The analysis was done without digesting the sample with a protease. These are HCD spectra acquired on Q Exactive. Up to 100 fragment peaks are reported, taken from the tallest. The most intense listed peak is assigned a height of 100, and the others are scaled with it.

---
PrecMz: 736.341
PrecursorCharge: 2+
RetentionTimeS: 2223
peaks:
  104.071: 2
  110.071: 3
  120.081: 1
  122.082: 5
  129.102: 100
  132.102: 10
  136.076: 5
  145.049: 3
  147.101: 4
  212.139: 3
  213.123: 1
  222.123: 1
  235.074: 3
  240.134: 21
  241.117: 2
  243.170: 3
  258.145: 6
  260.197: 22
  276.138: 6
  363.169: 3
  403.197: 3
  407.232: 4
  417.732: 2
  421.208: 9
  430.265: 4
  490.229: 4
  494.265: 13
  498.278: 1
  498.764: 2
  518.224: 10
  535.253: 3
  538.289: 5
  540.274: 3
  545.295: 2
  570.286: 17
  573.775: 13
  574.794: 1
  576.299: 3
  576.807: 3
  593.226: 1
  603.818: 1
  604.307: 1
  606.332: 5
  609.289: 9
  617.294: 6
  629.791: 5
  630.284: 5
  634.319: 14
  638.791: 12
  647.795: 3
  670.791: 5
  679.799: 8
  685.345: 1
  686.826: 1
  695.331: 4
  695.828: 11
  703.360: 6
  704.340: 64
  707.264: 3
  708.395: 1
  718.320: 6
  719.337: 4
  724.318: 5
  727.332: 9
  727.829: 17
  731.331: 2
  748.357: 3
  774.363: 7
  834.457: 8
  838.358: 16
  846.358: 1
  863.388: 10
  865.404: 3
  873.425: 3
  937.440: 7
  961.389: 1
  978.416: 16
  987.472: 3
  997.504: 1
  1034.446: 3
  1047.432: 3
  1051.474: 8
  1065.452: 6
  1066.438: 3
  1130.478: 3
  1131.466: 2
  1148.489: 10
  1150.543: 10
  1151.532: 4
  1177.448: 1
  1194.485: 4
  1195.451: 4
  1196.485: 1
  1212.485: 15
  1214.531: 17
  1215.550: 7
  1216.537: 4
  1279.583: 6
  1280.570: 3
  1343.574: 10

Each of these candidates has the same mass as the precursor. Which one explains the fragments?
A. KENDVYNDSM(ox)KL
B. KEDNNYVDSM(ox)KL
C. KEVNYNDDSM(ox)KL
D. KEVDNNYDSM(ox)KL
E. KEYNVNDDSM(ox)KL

Best fit: E
b and y ions matched in the spectrum: 13 for A, 13 for B, 17 for C, 13 for D and 21 for E.

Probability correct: 99%
Peak assignments: 704.34 is precursor-64^2, 260.20 is y2, 240.13 is b2-18, 1214.53 is y10, 727.83 is precursor-17^2, 978.42 is b8, 838.36 is y7, 1212.49 is b10, 634.32 is b5, 494.27 is y4, 518.22 is b4-17, 1150.54 is y10-64, 132.10 is y1, 863.39 is b7, 1148.49 is b10-64, 1343.57 is y11, 727.33 is precursor-18^2, 421.21 is b3, 609.29 is y5, 1051.47 is y9, 937.44 is y8, 774.36 is y7-64, 276.14 is int(M(ox)K), 617.29 is b5-17, 1065.45 is b9, 1279.58 is y11-64, 258.15 is b2, 136.08 is imm. Y, 724.32 is y6, 670.79 is b11^2, 1194.49 is b10-18, 430.27 is y4-64, 1195.45 is b10-17, 407.23 is y3, 987.47 is y9-64, 873.43 is y8-64, 243.17 is y2-17, 363.17 is int(SM(ox)K), 535.25 is b4, 1047.43 is b9-18, 748.36 is b6, 403.20 is b3-18, 235.07 is int(SM(ox)), 1034.45 is y9-17, 545.30 is y5-64, 241.12 is b2-17, 731.33 is b6-17, 961.39 is b8-17, 846.36 is b7-17